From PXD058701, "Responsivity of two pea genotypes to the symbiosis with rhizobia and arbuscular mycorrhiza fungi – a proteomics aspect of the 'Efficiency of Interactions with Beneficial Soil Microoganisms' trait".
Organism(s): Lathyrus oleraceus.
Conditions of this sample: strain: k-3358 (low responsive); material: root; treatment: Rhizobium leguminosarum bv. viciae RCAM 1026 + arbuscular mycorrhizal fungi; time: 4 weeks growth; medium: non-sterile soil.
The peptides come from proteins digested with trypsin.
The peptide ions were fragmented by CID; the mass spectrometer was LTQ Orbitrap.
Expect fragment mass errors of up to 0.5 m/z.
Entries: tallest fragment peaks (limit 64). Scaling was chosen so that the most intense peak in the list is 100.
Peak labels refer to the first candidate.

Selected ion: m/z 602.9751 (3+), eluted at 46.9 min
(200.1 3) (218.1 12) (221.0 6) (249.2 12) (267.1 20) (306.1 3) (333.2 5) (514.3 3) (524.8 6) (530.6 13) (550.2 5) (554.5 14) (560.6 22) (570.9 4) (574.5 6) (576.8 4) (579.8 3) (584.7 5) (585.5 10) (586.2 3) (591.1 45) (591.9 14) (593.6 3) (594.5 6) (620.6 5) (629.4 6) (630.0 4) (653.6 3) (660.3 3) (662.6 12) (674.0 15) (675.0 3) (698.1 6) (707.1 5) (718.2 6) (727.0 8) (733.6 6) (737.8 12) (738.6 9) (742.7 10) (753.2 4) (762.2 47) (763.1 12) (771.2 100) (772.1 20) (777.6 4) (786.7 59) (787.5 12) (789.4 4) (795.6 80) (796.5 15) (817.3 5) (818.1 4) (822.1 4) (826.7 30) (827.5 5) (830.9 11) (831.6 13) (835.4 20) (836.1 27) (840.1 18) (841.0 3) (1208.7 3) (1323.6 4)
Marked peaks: 200.1 = y2-H2O; 218.1 = y2; 249.2 = b2-H2O; 267.1 = b2; 306.1 = b3-H2O; 333.2 = y3; 530.6 = b14^3; 550.2 = b5; 554.5 = b15^3; 570.9 = y10-H2O^2; 574.5 = b10^2; 579.8 = y10^2; 629.4 = y11^2; 660.3 = y6; 674.0 = b12^2; 737.8 = b13^2; 742.7 = y13^2; 762.2 = y14-H2O^2; 771.2 = y14^2; 795.6 = b14^2; 826.7 = y15-H2O^2; 830.9 = b15^2; 835.4 = y15^2
Sequences that fit:
1. HEGPEVNREVAQKDAK (prob. 99%)
Mods: none
Monoisotopic mass: 1805.9020 Da
Precursor error: +0.8 ppm
Explained intensity: 51%
Backbone bonds with an ion: 10 of 15
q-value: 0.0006
Order taken from the database: P4-E5, N7-V10, A11-Q12